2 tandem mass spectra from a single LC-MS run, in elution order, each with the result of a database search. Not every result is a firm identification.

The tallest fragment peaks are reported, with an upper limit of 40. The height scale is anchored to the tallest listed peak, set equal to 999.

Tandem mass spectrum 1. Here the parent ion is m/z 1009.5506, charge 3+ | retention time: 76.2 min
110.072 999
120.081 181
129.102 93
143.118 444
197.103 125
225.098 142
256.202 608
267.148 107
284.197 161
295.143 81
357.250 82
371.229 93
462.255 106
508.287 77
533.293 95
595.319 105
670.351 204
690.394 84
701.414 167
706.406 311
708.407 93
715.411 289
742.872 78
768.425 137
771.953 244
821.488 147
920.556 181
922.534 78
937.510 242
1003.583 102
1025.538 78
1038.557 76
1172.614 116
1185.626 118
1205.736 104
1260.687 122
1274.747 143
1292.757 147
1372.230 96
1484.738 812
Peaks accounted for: 462.255 -> y4, 533.293 -> y5 +A, 267.148 -> y5^2+, 670.351 -> y6 +H, 937.510 -> y9 +PAV, 1038.557 -> y10 +T, 1185.626 -> y11 +F, 1484.738 -> y14 +PSD, 742.872 -> y14^2+, 1372.230 -> y26^2+, 284.197 -> b2 +(cam)-LL, 371.229 -> b3 +S, 508.287 -> b4 +H, 595.319 -> b5 +S, 708.407 -> b6 +L, 821.488 -> b7 +L, 920.556 -> b8 +V, 1292.757 -> b12, 715.411 -> b13^2+ +H, 771.953 -> b14^2+ +L, 129.102 -> y1-H2O, 690.394 -> b6-H2O, 1274.747 -> b12-H2O, 706.406 -> b13-H2O^2+, 143.118 -> a1, 256.202 -> a2, 197.103 -> internal-SH-CO, 225.098 -> internal-SH, 110.072 -> Imm-H, 120.081 -> Imm-F
Best hit: (cam)-LLSHSLLVTLASHLPSDFTPAVHASLDK
Confidence: medium
Alternative assignments: none

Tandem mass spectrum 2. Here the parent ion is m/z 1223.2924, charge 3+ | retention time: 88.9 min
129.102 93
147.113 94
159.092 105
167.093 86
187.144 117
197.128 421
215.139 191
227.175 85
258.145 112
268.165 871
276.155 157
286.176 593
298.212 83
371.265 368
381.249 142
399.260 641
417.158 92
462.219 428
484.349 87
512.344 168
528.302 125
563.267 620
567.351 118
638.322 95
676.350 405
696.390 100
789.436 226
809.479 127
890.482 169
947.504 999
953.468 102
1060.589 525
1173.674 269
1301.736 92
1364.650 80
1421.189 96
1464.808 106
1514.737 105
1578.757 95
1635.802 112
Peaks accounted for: 147.113 -> y1 +K, 276.155 -> y2 +E, 462.219 -> y4 +GE, 563.267 -> y5 +T, 676.350 -> y6 +L, 789.436 -> y7 +L, 890.482 -> y8 +T, 947.504 -> y9 +G, 1060.589 -> y10 +L, 1173.674 -> y11 +L, 1301.736 -> y12 +Q, 1364.650 -> y23^2+, 1421.189 -> y24^2+ +L, 1578.757 -> y27^2+ +ESV, 215.139 -> b2 +LT, 286.176 -> b3 +A, 399.260 -> b4 +L, 512.344 -> b5 +I, 1464.808 -> b13, 129.102 -> y1-H2O, 258.145 -> y2-H2O, 197.128 -> b2-H2O, 268.165 -> b3-H2O, 381.249 -> b4-H2O, 809.479 -> b8-H2O, 187.144 -> a2, 371.265 -> a4, 484.349 -> a5, 227.175 -> internal-LI, 298.212 -> internal-ALI, 417.158 -> internal-C(cam)QQ, 159.092 -> Imm-W
Best hit: LTALIESVLTTH(cam)QPTWDDC(cam)QQLLGTLLTGEEK
Confidence: low
Alternative assignments: none

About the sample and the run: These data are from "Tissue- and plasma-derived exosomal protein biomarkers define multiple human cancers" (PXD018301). Organisms in this study: Homo sapiens and Mus musculus. Sample conditions: strain: 4T1 (breast cancer cell line); material: exosomes from cell culture supernatant; extract: sequential ultracentrifugation, tryptic digest. Peptides were generated by digestion with trypsin. The data were collected using HCD fragmentation.